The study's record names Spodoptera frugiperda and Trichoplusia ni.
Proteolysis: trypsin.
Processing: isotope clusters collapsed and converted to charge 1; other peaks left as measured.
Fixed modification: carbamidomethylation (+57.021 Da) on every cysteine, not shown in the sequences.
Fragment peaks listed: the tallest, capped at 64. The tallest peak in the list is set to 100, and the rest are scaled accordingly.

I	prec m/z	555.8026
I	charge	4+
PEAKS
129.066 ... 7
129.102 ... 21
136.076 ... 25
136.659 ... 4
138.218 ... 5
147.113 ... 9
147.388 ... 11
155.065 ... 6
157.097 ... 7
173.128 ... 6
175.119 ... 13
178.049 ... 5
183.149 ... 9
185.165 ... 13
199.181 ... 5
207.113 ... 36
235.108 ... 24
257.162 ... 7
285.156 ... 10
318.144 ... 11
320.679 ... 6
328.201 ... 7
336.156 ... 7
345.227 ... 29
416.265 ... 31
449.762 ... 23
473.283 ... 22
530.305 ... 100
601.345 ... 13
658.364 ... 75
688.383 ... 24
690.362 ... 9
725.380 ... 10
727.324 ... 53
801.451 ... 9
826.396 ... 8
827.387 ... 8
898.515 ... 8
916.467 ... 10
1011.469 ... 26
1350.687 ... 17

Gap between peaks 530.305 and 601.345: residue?
The spacing of 71.040 matches alanine (A), whose residue mass is 71.037.

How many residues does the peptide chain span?
The peptide is 22 residues long.

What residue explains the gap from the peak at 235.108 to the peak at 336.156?
The gap equals 101.048 and corresponds to threonine (T), which has a residue mass of 101.048.

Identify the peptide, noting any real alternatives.
AYTVVDHKHDALVIGAGGAGLR (prob. 0.99)

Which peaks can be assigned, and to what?
129.066: internal GA, 136.076: Y immonium, 175.119: y1, 207.113: a2, 235.108: b2, 318.144: b3-H2O, 328.201: y3-NH3, 336.156: b3, 345.227: y3, 416.265: y4, 473.283: y5, 530.305: y6, 601.345: y7, 658.364: y8, 725.380: b13++, 1350.687: b12

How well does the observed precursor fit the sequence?
By calculation the m/z is 555.8026, which means an error of +0.1 ppm.